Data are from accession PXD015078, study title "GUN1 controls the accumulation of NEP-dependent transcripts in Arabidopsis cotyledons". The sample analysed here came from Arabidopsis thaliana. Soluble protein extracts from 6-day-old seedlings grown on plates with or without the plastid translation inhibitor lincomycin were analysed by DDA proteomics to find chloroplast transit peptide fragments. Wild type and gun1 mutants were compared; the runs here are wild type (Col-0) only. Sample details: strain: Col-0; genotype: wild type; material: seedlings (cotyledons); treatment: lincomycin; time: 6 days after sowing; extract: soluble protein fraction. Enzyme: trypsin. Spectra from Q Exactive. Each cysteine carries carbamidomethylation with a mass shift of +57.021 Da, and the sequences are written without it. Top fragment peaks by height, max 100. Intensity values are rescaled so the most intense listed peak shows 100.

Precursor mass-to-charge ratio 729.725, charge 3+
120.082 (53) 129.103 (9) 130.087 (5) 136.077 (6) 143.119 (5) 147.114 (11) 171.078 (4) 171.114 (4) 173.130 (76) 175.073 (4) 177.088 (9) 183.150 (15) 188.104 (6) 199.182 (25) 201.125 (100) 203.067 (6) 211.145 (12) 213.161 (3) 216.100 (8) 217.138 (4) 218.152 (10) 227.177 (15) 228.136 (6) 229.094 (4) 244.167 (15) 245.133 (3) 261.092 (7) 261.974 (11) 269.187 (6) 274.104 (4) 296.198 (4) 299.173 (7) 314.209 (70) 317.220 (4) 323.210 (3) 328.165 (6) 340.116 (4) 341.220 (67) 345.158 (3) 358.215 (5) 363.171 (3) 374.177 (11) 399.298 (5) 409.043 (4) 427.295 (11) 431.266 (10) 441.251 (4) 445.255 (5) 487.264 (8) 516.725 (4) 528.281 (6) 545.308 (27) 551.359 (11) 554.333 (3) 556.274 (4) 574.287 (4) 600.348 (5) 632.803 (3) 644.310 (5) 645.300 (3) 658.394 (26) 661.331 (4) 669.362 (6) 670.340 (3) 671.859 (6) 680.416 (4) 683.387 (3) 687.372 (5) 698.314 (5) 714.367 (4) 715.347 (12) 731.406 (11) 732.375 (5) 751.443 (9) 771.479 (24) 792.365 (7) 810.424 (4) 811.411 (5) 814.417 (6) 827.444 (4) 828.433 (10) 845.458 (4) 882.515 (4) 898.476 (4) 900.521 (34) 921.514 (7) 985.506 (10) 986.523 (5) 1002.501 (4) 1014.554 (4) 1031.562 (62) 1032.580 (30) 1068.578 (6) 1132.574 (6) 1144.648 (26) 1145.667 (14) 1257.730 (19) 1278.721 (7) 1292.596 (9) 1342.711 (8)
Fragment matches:
120.082	immonium F
129.103	y1-H2O
130.087	y1-NH3
147.114	y1
171.114	y3^2+
188.104	a2
216.100	b2
244.167	y2
299.173	int(ANL)
323.210	y3-H2O
341.220	y3
345.158	b3-H2O
358.215	int(PLF)
363.171	b3
551.359	y5
644.310	b6-NH3
661.331	b6
671.859	y12^2+
714.367	b7-H2O
715.347	b7-NH3
732.375	b7
751.443	y7
827.444	b8-H2O
828.433	b8-NH3
845.458	b8
898.476	y8
921.514	y9-CH4SO
985.506	y9
986.523	y18^2+
1068.578	y10-CH4SO
1132.574	y10
1278.721	y12-CH4SO
1342.711	y12
Best candidate: NTFANLALPLFSM[Oxidation]AEPLPPK - very strong, 99%
Modified residues: oxidation on M13; Elemental formula: C102H159N23O28S; Share of listed intensity explained: 28%; Bonds covered: 13 of 19; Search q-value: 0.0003; Residues the ladder does not order: N1-T2, A4-L6, P9-L10, A14-E15, P16-L17